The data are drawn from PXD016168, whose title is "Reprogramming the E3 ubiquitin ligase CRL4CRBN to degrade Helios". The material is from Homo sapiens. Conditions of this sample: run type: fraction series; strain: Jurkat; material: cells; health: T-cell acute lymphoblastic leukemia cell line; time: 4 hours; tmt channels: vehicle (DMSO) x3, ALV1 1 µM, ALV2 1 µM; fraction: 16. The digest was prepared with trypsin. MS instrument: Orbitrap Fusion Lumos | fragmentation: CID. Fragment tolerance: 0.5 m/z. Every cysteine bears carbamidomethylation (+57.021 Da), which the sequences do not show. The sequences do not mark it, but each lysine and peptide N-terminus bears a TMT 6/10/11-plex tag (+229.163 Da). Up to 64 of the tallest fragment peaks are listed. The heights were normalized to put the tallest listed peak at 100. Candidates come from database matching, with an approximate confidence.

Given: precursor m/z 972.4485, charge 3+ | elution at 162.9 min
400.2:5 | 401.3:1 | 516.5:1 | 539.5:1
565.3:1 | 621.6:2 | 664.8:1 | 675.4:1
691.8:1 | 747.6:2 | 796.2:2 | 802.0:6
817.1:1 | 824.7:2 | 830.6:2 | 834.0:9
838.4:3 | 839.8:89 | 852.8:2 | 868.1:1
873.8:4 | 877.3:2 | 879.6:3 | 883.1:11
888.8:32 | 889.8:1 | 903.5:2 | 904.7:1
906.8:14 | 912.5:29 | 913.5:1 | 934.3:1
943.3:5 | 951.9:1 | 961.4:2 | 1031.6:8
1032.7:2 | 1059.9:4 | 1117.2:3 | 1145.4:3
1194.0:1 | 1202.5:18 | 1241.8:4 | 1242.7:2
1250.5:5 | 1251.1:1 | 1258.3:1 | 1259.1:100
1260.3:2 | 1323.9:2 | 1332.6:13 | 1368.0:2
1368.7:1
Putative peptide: TSEQLDQPISACCFNHNGNIFAY [90%]
Mods: only the fixed ones
Chemical formula: C123[13C]4H188N33[15N]O41S2
Error: +0.7 ppm
Explained intensity: 15%
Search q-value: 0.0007
Measured neutral mass: 2914.324 Da
Termini: one end was not made by the enzyme
Order taken from the database: T1-D6, P8-I9, S10-H16, N17-G18, I20-F21, A22-Y23
Peaks accounted for: 903.5 (b6), 904.7 (b6 iso1), 943.3 (y16^2), 1031.6 (b7), 1032.7 (b7 iso1), 1059.9 (b16^2), 1145.4 (b18^2), 1202.5 (b19^2), 1241.8 (b9), 1242.7 (b9 iso1), 1332.6 (b21^2)